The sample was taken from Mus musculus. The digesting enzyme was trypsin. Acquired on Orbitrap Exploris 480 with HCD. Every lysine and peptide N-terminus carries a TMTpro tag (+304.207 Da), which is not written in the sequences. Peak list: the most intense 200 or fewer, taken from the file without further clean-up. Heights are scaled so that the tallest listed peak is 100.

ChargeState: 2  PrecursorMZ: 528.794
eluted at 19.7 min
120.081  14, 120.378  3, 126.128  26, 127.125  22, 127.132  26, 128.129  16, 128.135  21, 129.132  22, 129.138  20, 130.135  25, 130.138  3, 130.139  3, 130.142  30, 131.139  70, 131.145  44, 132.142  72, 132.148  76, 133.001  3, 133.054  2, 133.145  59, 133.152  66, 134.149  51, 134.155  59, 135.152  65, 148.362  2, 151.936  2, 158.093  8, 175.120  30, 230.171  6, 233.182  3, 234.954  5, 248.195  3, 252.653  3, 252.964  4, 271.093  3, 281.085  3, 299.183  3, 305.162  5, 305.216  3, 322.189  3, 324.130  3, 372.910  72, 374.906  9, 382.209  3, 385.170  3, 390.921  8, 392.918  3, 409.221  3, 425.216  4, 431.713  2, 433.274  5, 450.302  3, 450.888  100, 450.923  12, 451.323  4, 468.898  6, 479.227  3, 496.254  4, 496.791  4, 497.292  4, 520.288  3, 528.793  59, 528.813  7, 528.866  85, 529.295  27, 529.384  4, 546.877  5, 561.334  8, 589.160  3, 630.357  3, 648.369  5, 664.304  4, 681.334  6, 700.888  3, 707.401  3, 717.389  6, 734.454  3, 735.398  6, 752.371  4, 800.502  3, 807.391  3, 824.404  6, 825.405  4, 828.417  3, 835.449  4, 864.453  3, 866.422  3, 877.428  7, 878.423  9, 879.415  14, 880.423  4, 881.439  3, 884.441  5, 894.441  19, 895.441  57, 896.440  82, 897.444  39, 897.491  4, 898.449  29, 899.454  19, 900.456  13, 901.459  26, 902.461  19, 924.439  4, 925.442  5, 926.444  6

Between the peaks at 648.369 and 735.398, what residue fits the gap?
The separation is 87.029, consistent with serine (S) at residue mass 87.032.

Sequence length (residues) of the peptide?
It has 7 residues.

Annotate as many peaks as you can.
immonium F (120.081) | tag reporter (126.128) | tag reporter (127.125) | tag reporter (127.132) | tag reporter (128.129) | tag reporter (128.135) | tag reporter (129.132) | tag reporter (129.138) | tag reporter (130.135) | tag reporter (130.138) | tag reporter (130.139) | tag reporter (130.142) | tag reporter (131.139) | tag reporter (131.145) | tag reporter (132.142) | tag reporter (132.148) | tag reporter (133.145) | tag reporter (133.152) | tag reporter (134.149) | tag reporter (134.155) | tag reporter (135.152) | y1-NH3 (158.093) | y1 (175.120) | y2-NH3 (305.162) | whole tag (305.216) | y2 (322.189) | y3 (409.221) | b2 (433.274) | y4-NH3 (479.227) | y4 (496.254) | parent 2+ (528.793) | parent 2+ 13C (529.295) | b3 (561.334) | b4-H2O (630.357) | b4 (648.369) | y6-NH3 (664.304) | y6 (681.334) | a5 (707.401) | b5-H2O (717.389) | b5 (735.398) | b6-H2O (864.453)

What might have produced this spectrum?
AGQSSFR, confident, 99%